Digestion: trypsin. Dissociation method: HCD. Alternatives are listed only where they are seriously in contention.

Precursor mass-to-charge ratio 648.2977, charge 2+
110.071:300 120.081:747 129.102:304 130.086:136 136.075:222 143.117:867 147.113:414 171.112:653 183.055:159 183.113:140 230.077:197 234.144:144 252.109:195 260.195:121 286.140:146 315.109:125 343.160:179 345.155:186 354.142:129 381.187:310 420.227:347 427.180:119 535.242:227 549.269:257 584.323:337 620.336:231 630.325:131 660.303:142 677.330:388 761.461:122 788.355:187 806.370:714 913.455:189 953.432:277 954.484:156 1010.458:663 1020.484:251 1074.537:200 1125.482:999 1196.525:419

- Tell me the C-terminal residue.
  Lysine [K].

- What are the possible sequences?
  VADGFEQEC(+57.02)LK (prob. 99%)

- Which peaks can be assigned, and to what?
  y9 (1125.482); a2 (143.117); immonium F (120.081); y6 (806.370); y8 (1010.458); b2 (171.112); y10 (1196.525); y1 (147.113); y5 (677.330); y3 (420.227); y1-18 (129.102); y7 (953.432); y4 (549.269); y6-18 (788.355); b4 (343.160); b3 (286.140); y5-17 (660.303); y1-17 (130.086); y2 (260.195)

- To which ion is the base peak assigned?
  The ion at m/z 1125.482 is y9, corresponding to the last 9 residues (DGFEQECLK), charge 1+.

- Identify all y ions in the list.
  y1, y2, y3, y4, y5, y6, y7, y8, y9 and y10.